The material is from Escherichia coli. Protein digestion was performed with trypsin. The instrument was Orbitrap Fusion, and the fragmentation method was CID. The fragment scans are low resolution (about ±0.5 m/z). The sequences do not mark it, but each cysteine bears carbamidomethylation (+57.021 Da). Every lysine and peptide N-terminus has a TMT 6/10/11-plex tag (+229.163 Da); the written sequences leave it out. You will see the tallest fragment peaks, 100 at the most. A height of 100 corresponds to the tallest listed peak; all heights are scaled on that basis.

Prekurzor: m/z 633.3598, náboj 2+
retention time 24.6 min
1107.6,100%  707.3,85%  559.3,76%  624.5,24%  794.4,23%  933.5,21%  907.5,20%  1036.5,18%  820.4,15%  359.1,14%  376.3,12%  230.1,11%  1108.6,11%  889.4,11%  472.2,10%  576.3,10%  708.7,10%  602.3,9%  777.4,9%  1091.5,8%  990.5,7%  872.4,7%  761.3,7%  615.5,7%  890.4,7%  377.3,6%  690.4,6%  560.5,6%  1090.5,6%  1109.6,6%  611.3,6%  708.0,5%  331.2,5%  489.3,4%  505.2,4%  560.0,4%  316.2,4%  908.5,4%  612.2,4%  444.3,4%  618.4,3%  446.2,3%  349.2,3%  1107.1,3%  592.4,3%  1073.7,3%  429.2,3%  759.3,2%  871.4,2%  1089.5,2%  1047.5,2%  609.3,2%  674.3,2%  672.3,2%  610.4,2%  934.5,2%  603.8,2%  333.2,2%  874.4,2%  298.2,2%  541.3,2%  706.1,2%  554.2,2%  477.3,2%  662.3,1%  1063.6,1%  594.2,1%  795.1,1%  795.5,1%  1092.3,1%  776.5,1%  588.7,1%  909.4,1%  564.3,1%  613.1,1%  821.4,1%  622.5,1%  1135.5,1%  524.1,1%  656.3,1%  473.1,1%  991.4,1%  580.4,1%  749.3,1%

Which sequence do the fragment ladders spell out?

Since the precursor at m/z 633.3598 has charge 2+, its neutral mass is 1264.705 Da.

The y series goes from the C-terminus, and its starting value is water plus a proton (19.018):
y(n) 446.2: +427.2 = an unresolved gap
y(n) 559.3: +113.1 = L/I
y(n) 761.3: +202.0 = a mass that would fit A + M, or D + S, or T + T
y(n) 889.4: +128.1 = Q
Final y -> MH+: 376.3 = F with the terminal +229.16

From the N-terminus, the b series, with one proton (1.007) as its origin:
b2 505.2: +504.2 = a mass that would fit C(+57.02) + D, or F + Q, or M(+15.99) + Q, after taking off the terminal +229.16
b3 592.4: +87.2 = S
b4 707.3: +114.9 = D
b5 820.4: +113.1 = L/I
b6 933.5: +113.1 = L/I
b7 990.5: +57.0 = G
b8 1091.5: +101.0 = T
Beyond the last b ion, up to the whole peptide (MH+, less water): 156.2 = R

It matches FQSDILGTR, which is 1264.698 Da by calculation. Note that the steps do not separate L from I.

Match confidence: 99%
Assigned peaks: 446.2 [y_4], 559.3 [y_5], 761.3 [y_7], 889.4 [y_8], 505.2 [b_2], 592.4 [b_3], 707.3 [b_4], 820.4 [b_5], 933.5 [b_6], 990.5 [b_7], 1091.5 [b_8], 429.2 [y_4-NH3], 871.4 [y_8-H2O], 872.4 [y_8-NH3], 690.4 [b_4-NH3], 1073.7 [b_8-H2O], 349.2 [a_1], 624.5 [precursor-H2O 2+], 821.4 [b_5 iso1], 890.4 [y_8 iso1], 934.5 [b_6 iso1], 991.4 [b_7 iso1], 1092.3 [b_8 iso1]